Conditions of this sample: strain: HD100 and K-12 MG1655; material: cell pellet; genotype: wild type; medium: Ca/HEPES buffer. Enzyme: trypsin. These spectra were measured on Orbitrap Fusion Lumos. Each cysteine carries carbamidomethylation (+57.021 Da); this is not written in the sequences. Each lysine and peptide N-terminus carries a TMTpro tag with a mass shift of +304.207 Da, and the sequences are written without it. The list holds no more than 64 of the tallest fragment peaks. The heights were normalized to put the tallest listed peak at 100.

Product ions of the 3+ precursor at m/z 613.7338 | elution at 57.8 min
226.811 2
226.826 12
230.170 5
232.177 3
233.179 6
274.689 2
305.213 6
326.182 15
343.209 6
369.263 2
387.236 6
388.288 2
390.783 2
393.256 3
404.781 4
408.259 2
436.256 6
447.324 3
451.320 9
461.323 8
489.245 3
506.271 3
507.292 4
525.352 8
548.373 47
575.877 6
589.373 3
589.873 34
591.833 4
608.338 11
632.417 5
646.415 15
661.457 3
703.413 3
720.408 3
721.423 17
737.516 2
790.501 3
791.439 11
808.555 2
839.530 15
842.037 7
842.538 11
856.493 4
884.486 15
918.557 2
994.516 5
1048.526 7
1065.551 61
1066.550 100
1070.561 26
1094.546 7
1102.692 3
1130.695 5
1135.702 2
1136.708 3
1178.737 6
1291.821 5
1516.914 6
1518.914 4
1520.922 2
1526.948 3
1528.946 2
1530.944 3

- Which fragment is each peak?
  y2^2 at 274.689; tag ion at 305.213; b1^2 at 369.263; y4-NH3^2 at 387.236; b2^2 at 404.781; y1 at 451.320; b3^2 at 461.323; b4^2 at 525.352; y2 at 548.373; b5^2 at 589.873; b6^2 at 646.415; y3 at 661.457; b1 at 737.516; y4 at 790.501; b2 at 808.555; y5 at 918.557; b5 at 1178.737; b6 at 1291.821

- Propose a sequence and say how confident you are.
  1) KALQEIPK: very strong
Probable second peptide in the scan: MATLYPAR/2 at m/z 613.85, with y3 at 343.209; y4 at 506.271; b2 at 507.292; b3 at 608.338; y6 at 720.408; b4 at 721.423; y7 at 791.439; b5 at 884.486